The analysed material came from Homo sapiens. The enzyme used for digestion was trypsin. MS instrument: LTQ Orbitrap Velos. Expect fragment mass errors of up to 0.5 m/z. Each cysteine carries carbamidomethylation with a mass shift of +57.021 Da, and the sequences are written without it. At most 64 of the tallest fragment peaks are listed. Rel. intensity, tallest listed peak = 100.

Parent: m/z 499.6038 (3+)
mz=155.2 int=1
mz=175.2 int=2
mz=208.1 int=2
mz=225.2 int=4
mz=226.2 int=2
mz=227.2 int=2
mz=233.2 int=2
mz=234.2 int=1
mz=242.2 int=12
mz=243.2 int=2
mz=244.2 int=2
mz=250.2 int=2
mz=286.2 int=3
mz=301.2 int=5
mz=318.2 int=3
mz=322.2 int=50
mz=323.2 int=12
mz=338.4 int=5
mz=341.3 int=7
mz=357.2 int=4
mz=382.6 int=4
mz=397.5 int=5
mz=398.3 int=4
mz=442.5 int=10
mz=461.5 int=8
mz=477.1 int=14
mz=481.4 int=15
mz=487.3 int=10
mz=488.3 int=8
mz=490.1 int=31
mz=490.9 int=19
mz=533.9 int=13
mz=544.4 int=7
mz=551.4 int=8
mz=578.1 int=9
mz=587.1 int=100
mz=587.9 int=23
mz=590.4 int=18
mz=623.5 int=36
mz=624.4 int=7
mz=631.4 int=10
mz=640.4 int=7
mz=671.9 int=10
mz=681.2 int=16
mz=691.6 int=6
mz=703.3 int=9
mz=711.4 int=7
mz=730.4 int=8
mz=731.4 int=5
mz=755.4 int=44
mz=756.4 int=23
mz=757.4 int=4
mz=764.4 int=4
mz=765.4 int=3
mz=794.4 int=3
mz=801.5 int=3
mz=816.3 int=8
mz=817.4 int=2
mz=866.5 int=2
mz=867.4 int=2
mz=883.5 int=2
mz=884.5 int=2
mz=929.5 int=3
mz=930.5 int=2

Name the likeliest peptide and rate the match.
#1 NR[Label:13C(6)15N(4)]DSGYLHLLYK[Label:13C(6)15N(2)] - very high, 99%

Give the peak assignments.
b4²⁺: 242.2
y2-NH3: 301.2
y2: 318.2
y5²⁺: 341.3
b8²⁺: 477.1
b9²⁺: 533.9
y4: 544.4
y9²⁺: 551.4
b10²⁺: 590.4
b11²⁺: 671.9
y5: 681.2
b6: 703.3
y6: 794.4
b7: 816.3
b7 13C: 817.4

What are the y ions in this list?
y2, y4, y5, y6 and y9.

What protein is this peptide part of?
Nuclear pore complex protein Nup214 (NUP214, P35658), residues 789 to 800.